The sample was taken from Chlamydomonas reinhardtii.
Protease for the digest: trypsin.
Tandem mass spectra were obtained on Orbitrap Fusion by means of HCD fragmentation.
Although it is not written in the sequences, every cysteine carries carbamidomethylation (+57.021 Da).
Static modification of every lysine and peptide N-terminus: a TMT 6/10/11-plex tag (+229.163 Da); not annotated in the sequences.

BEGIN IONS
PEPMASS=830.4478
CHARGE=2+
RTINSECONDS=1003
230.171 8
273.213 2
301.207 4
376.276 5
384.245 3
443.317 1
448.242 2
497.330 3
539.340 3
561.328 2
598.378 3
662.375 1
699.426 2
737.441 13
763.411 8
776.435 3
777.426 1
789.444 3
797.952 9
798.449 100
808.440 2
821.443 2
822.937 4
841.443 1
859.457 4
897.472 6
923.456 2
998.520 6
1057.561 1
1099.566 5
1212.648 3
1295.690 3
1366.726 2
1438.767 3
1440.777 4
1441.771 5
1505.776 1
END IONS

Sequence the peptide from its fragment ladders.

Converting the precursor at m/z 830.4478 (2+) to neutral mass gives 1658.881 Da.

Stepping through the y ions from the C-terminus, beginning from water plus a proton (19.018):
y1 376.276: +357.258 = K(+229.16)
y2 539.340: +163.064 = Y
y4 737.441: +198.101 = a gap that may be P + T (this step gives no order)
y5 897.472: +160.031 = C(+57.02)
y6 998.520: +101.048 = T
y7 1099.566: +101.046 = T
y8 1212.648: +113.082 = L/I
End of the y ladder to MH+: 447.24 = a gap that may be A + M(+15.99), or M + S, after taking off the terminal +229.16 (this step gives no order)

Series: b; read from: N-terminus; start: a proton (1.007):
b1 301.207: +300.200 = A with the terminal +229.16
b2 448.242: +147.035 = M(+15.99)
b3 561.328: +113.086 = L/I
b4 662.375: +101.047 = T
b6 923.456: +261.081 = a gap that may be C(+57.02) + T, or M(+15.99) + N (this step gives no order)

These steps get as far as AM[Oxidation]LTTC<198.101>YK, leaving the gaps open. L is written for L/I.

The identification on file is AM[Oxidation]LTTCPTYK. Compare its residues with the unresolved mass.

198.101 = PT (calculated 198.100)
Total: 1658.878 Da calculated, 1658.881 Da from the precursor.

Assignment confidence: 99%
Ion assignments:
376.28  y1
539.34  y2
737.44  y4
897.47  y5
998.52  y6
1099.57  y7
1212.65  y8
301.21  b1
448.24  b2
561.33  b3
662.38  b4
923.46  b6
1295.69  y9-CH4SO
384.25  b2-CH4SO
497.33  b3-CH4SO
598.38  b4-CH4SO
699.43  b5-CH4SO
859.46  b6-CH4SO
1057.56  b8-CH4SO
273.21  a1
798.45  parent-CH4SO^2
821.44  parent-H2O^2
230.17  tag ion